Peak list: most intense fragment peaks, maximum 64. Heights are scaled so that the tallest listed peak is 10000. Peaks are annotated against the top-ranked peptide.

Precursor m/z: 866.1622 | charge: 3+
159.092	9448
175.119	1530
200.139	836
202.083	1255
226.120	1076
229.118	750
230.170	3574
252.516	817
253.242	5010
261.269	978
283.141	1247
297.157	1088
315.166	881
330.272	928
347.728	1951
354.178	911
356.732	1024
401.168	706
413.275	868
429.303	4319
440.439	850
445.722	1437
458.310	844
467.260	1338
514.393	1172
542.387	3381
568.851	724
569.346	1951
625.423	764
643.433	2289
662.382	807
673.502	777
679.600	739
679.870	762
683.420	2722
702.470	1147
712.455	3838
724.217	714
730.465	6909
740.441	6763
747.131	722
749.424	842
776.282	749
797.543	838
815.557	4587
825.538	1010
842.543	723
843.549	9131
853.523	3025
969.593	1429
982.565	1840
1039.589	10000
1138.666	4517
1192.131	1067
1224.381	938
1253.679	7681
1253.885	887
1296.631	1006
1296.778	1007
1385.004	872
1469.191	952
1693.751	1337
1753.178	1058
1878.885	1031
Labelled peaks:
- W immonium, 159.092
- y1, 175.119
- int(SN), 202.083
- int(PQ), 226.120
- int(ID), 229.118
- tag ion, 230.170
- int(GPQ), 283.141
- int(PQA), 297.157
- int(SNI), 315.166
- a1, 330.272
- int(GPQA), 354.178
- b5-H2O^2+, 356.732
- int(DVGE), 401.168
- b6-H2O^2+, 413.275
- b2, 429.303
- y4, 458.310
- a3, 514.393
- b3, 542.387
- y5-NH3, 569.346
- b4-H2O, 625.423
- b4, 643.433
- y6, 683.420
- a5, 702.470
- b5-H2O, 712.455
- b5, 730.465
- y7, 740.441
- a6, 815.557
- b6-H2O, 825.538
- b6, 843.549
- y8, 853.523
- y9, 982.565
- y10, 1039.589
- y11, 1138.666
- y12, 1253.679
Potential peptides:
#1 K(tmt)AITSLWSNIDVGEIGPQALVR (confidence 98%)
Modified residues: a TMT 6/10/11-plex tag on K1
Calculated monoisotopic mass: 2595.4587 Da
Error: +2.3 ppm
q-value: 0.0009
Protein: Hemoglobin subunit epsilon 1 (A0A3Q2D152)
Neutral mass: 2595.465 Da

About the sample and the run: Sample origin: Cyprinodon variegatus. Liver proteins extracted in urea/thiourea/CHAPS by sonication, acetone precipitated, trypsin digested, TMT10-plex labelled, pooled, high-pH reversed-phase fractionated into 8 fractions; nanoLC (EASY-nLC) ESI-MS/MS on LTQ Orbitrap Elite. Sample conditions: run type: fraction series; material: liver; sex: male; TMT mix: 5 ethinyl estradiol 100 ng/L pools and 5 solvent control (DMSO) pools; time: 7 days exposure. enzyme=trypsin. Recorded on LTQ Orbitrap Elite.